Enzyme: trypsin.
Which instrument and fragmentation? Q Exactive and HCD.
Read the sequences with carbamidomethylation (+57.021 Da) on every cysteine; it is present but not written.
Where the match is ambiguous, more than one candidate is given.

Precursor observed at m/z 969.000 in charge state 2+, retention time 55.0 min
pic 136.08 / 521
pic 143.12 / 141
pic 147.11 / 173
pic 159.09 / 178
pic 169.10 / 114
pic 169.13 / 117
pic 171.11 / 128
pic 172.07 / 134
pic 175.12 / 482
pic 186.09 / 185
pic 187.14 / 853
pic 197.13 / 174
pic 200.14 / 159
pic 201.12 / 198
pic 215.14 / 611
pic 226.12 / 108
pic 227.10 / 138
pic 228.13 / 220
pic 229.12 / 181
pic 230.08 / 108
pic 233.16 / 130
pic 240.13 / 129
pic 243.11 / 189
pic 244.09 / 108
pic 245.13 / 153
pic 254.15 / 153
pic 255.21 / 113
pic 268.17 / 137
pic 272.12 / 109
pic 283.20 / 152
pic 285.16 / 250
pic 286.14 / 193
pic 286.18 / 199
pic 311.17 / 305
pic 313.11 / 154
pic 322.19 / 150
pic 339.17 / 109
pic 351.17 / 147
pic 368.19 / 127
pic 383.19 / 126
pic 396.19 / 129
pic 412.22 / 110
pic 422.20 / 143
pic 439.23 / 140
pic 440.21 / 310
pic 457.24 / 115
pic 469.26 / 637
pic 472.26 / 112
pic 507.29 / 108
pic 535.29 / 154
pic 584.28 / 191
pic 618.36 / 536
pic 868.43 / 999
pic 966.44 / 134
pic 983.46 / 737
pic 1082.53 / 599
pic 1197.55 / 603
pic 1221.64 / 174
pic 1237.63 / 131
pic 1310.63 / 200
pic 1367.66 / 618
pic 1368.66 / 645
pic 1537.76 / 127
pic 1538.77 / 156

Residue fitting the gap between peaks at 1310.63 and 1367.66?
Here the gap is 57.03, a match for glycine (G) with its residue mass of 57.02.

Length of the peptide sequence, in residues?
It has 18 residues.

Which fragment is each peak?
- y7, 868.43
- a2, 187.14
- y8, 983.46
- y12 13C, 1368.66
- y3, 469.26
- y12, 1367.66
- b2, 215.14
- y10, 1197.55
- y9, 1082.53
- y1, 175.12
- b5-NH3, 440.21
- internal-NGL, 285.16
- internal-NL, 228.13
- y11, 1310.63
- b3, 286.18
- internal-ID-CO, 201.12
- internal-GID, 286.14
- y4, 584.28
- internal-ANG, 243.11
- internal-AN, 186.09
- internal-ID, 229.12
- b2-H2O, 197.13
- internal-NL-CO, 200.14
- y14 13C, 1538.77
- y2, 322.19
- internal-GL-CO, 143.12
- b5-H2O, 439.23
- b3-H2O, 268.17
- internal-NG, 172.07
- y8-NH3, 966.44
- internal-GL, 171.11
- y14, 1537.76
- b4-NH3, 383.19
- b5, 457.24
- internal-VN(+0.98)G, 272.12

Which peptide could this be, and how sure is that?
TLANGLGIDVN(+0.98)GNLDFFR
Estimated probability: 0.99